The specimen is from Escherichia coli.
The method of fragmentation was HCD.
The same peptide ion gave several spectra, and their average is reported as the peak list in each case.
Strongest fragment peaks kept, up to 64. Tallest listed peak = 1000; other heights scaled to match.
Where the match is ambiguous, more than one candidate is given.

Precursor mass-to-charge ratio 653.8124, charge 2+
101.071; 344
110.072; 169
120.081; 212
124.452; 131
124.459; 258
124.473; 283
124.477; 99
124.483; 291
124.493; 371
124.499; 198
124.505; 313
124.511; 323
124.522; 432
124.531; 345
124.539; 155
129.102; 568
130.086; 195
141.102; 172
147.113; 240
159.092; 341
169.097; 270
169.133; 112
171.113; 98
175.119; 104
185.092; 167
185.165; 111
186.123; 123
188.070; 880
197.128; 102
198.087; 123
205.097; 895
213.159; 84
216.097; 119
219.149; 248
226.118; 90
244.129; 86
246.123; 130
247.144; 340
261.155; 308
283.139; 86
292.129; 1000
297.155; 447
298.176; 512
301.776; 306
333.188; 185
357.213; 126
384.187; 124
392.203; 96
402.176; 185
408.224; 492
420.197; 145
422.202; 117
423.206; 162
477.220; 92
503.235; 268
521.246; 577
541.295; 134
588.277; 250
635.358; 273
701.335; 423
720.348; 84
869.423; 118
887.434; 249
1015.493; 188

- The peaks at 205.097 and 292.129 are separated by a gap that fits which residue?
  Taking the difference yields 87.032, in agreement with serine (S), residue mass 87.032.

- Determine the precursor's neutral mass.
  A neutral mass of 1305.610 Da follows from (m/z − 1.00728) × 2.

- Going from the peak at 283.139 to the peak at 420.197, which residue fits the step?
  Observed 137.058, residue mass 137.059, matched to histidine (H).

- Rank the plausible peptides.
  PANHTPTPAQSW
Estimated confidence: near certain, 99%

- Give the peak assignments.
  y1 (205.097) | y2 (292.129) | y5 (588.277) | b2 (169.097) | b3 (283.139) | b4 (420.197) | b5 (521.246) | b9 (887.434) | b10 (1015.493) | y3-H2O (402.176) | b5-H2O (503.235) | b7-H2O (701.335) | b9-H2O (869.423) | a2 (141.102) | a4 (392.203) | internal PAQ (297.155) | internal PAQS (384.187) | immonium Q (101.071) | immonium H (110.072) | immonium W (159.092)